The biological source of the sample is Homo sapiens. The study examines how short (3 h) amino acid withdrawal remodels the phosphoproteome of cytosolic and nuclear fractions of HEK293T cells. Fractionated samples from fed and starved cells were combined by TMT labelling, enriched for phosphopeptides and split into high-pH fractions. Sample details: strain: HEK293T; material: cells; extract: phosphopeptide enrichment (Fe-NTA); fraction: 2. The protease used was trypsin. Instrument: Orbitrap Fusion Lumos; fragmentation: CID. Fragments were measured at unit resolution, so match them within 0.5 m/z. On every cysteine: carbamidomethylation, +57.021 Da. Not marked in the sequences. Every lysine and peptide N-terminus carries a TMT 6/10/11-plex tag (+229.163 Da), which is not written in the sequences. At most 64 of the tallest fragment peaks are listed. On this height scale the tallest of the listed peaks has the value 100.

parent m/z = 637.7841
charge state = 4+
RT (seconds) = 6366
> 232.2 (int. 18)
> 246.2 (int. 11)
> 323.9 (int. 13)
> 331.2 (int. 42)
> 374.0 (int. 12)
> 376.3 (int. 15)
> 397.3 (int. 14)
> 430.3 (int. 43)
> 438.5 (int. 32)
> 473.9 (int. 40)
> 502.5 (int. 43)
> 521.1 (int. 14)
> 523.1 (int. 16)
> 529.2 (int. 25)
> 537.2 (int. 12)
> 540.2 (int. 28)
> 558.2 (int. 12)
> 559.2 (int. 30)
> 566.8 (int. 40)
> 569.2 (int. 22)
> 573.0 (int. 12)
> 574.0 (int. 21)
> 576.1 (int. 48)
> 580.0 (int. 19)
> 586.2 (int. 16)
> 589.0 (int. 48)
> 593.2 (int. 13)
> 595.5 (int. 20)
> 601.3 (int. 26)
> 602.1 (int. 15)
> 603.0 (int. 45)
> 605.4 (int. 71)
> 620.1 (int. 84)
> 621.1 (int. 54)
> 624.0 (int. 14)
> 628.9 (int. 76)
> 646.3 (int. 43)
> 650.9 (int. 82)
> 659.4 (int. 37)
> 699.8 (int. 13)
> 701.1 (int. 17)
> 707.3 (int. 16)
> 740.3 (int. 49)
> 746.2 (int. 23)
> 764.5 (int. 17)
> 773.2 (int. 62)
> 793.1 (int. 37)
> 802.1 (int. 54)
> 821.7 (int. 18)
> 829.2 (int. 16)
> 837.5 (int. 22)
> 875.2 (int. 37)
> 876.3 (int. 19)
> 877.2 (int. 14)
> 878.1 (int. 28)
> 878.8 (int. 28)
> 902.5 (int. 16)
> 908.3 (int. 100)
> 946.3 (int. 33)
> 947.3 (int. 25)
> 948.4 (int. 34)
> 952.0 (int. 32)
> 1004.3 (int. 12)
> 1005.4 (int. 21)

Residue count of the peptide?
20 amino acid residues.

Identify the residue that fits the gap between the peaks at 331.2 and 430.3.
That is a gap of 99.1, so it matches valine (V) (residue mass 99.1).

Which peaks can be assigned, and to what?
ion	m/z
y2 +GR	232.2
y3 +V	331.2
y4 +V	430.3
y5 +E	559.2
y6 +S	646.3
y7^2 +F	397.3
y10^2 +EDI	576.1
y14^2	802.1
y15^2 +A	837.5
b4	746.2
b5 +E	875.2
b6 +A	946.3
b12^2	821.7
b13^2 +I	878.8
b14^2 +F	952.0
b10-98^2	650.9
b10^2 or y12-18^2	699.8
b11^2 or y13-18^2	764.5
b5 13C	876.3
b6 13C	947.3

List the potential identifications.
EEEEEAGES(+79.97)VEDIFSEVVGR
Match probability: 99%

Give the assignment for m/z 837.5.
The peak at m/z 837.5 is the ion y15^2, which here means the last 15 residues (AGESVEDIFSEVVGR), charge 2+.

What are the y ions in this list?
y2, y3, y4, y5, y6, y7, y10, y14 and y15.